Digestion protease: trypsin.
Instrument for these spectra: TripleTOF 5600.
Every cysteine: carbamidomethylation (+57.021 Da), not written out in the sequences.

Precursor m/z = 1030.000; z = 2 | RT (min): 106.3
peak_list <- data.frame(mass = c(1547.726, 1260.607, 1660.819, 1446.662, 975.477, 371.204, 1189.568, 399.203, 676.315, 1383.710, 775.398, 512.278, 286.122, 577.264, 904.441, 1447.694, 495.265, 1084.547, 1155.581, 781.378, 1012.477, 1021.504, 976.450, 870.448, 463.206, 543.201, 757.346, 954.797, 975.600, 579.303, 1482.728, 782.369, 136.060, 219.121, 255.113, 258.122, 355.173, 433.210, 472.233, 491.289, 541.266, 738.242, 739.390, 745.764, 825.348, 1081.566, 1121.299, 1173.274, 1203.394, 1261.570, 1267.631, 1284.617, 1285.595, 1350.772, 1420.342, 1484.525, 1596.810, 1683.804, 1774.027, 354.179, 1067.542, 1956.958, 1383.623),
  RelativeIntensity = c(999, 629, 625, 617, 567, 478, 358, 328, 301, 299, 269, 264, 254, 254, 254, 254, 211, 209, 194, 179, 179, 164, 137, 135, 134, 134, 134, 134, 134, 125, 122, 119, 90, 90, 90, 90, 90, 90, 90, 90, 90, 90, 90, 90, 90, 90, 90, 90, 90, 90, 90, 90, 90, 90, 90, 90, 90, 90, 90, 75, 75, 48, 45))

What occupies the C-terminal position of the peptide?
Lysine (K)

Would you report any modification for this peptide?
None to report.

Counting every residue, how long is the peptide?
The peptide has 21 residues.

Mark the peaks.
258.122 a3 | 371.204 a4 | 399.203 b4 | 463.206 y5 | 495.265 b5-NH3 | 512.278 b5 | 577.264 y6 | 676.315 y7 | 775.398 y8 | 781.378 b8-H2O | 782.369 b8-NH3 | 870.448 b9 | 904.441 y9 | 975.477 y10 | 1021.504 precursor-NH3^2 | 1084.547 b11 | 1155.581 b12 | 1189.568 y12 | 1260.607 y13 | 1284.617 b13 | 1446.662 y15 | 1482.728 b15 | 1547.726 y16 | 1596.810 b16 | 1660.819 y17

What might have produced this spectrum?
GNNIITGEADVAEVVNGSGDK, 99%

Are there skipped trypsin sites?
There are none.

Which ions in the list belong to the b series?
b4, b5, b9, b11, b12, b13, b15 and b16.

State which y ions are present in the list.
y5, y6, y7, y8, y9, y10, y12, y13, y15, y16 and y17.

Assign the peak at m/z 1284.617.
That peak, m/z 1284.617, is b13: the first 13 residues (GNNIITGEADVAE), charge 1+.